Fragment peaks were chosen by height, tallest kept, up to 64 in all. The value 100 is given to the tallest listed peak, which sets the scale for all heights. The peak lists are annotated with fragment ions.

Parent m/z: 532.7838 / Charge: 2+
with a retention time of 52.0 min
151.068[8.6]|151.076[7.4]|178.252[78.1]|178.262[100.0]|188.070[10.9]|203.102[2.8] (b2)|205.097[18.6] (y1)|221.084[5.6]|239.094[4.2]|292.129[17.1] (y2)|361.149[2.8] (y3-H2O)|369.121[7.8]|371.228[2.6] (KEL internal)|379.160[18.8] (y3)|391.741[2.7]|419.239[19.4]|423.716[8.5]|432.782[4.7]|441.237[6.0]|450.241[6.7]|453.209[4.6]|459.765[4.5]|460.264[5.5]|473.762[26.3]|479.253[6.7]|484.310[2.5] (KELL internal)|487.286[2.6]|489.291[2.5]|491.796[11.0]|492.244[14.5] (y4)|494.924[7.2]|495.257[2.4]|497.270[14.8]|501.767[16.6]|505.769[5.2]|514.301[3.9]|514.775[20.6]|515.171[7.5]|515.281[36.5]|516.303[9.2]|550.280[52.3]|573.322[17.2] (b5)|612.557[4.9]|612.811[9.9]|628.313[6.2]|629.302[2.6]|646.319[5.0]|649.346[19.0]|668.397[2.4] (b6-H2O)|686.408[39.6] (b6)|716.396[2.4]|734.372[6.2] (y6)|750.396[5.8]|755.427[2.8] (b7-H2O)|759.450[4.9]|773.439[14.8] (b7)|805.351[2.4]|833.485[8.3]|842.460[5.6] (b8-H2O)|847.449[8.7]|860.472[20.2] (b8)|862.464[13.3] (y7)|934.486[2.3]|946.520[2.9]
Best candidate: TTKELLSSW
Probability: 99%
Formula: C48H77N11O16 | Calculated mass: 1063.5550 Da | Neutral mass: 1063.553 Da | Order not fixed by the main ion series: E4-L5

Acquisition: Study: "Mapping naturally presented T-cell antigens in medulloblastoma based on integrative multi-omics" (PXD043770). The sample was obtained from Homo sapiens. Sample conditions: material: brain tumor tissue; clinical group: medulloblastoma; extract: HLA class I immunoprecipitation (W6/32). Data were acquired on peptides that had not been treated with a protease. MS instrument: Orbitrap Fusion Lumos | fragmentation: CID.